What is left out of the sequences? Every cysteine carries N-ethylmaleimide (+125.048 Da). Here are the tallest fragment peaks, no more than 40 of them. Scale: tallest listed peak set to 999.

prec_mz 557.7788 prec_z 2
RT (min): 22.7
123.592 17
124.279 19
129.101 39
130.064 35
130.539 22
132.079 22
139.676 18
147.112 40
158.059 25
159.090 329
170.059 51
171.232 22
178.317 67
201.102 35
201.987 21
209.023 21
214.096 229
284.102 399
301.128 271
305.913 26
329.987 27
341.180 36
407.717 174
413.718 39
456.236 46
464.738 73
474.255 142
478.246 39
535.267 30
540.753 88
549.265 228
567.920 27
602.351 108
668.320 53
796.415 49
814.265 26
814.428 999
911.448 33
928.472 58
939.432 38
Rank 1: WNPDKPTEK
How sure: 98%
Molecular formula: C50H75N13O16
Monoisotopic mass: 1113.5455 Da
Mass error: -2.2 ppm
Bond coverage: 5 of 8
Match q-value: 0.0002
Measured neutral mass: 1113.543 Da
Order not fixed by the main ion series: P3-D4, P6-E8
Annotation:
147.11	y1
474.26	y4
602.35	y5
814.43	y7
407.72	y7(2+)
928.47	y8
464.74	y8(2+)
301.13	b2
129.10	y1-H2O
796.42	y7-H2O
911.45	y8-NH3
284.10	b2-NH3
549.27	precursor-NH3(2+)
341.18	internal PDK
668.32	internal PDKPTE
159.09	W immonium

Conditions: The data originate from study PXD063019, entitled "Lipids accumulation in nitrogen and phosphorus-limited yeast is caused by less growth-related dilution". The study covers Yarrowia lipolytica and Rhodotorula toruloides. Conditions of this sample: strain: IFO0880; material: cells; method: label-free data-dependent acquisition, Orbitrap Fusion Lumos. The digest was prepared with trypsin. The method of fragmentation was HCD.